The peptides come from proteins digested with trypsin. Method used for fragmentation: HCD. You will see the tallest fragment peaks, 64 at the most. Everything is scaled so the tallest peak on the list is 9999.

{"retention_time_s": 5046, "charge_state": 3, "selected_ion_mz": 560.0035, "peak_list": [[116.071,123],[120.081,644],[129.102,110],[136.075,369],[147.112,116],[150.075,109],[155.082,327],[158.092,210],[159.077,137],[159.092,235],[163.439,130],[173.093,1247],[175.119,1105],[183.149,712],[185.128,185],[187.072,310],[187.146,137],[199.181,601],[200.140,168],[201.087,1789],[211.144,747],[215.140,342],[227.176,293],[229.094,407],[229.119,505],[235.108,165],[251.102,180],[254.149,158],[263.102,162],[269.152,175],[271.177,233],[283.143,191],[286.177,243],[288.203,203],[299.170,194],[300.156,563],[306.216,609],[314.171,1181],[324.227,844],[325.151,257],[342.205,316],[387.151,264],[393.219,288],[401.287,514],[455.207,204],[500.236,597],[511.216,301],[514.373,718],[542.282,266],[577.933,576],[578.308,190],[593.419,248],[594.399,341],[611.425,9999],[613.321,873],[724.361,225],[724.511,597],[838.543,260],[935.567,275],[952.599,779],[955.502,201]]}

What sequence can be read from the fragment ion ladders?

Precursor m/z 560.0035 at 3+ works out to 1676.989 Da neutral mass.

Beginning at water plus a proton (19.018), read the y ions from the C-terminus:
y1 175.119: +156.101 = R
y2 288.203: +113.084 = L/I
y3 401.287: +113.084 = L/I
y4 514.373: +113.086 = L/I
y5 611.425: +97.052 = P
y6 724.511: +113.086 = L/I
y7 838.543: +114.032 = N
y8 952.599: +114.056 = N
Delta (MH+ - last y): 725.40 = residues left unassigned

b ladder from the N-terminus, baseline proton = 1.007:
b2 201.087: +200.080 = a mass that would fit A + E
b3 314.171: +113.084 = L/I
b5 542.282: +228.111 = a mass that would fit D + L/I, or E + V, or M + P
b6 613.321: +71.039 = A

b 613.321 plus y 952.599 differs from the neutral mass plus two protons by 113.08 = L/I

Together the steps give {200.080}L{228.111}ALNNLPLLLR, with each open stretch written as its mass. L is written for L/I.

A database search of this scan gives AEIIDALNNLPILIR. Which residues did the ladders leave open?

200.080 Da is AE, whose residues add up to 200.080.
228.111 Da is ID, whose residues add up to 228.111.
Total: 1676.983 Da calculated, 1676.989 Da from the precursor.

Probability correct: 99%
Peak assignments:
158.092	y1-NH3
159.077	int. DA-CO
173.093	a2
175.119	y1
183.149	int. LP-CO
185.128	int. AL
187.072	int. DA
199.181	int. II-CO
201.087	b2
211.144	int. LP
227.176	int. II
229.094	int. NN
229.119	int. ID
271.177	y2-NH3
286.177	a3
288.203	y2
299.170	int. ALN
300.156	int. IDA
306.216	y5 2+
314.171	b3
324.227	int. LPI
342.205	int. IID
401.287	y3
514.373	y4
542.282	b5
594.399	y5-NH3
611.425	y5
613.321	b6
724.511	y6
838.543	y7
935.567	y8-NH3
952.599	y8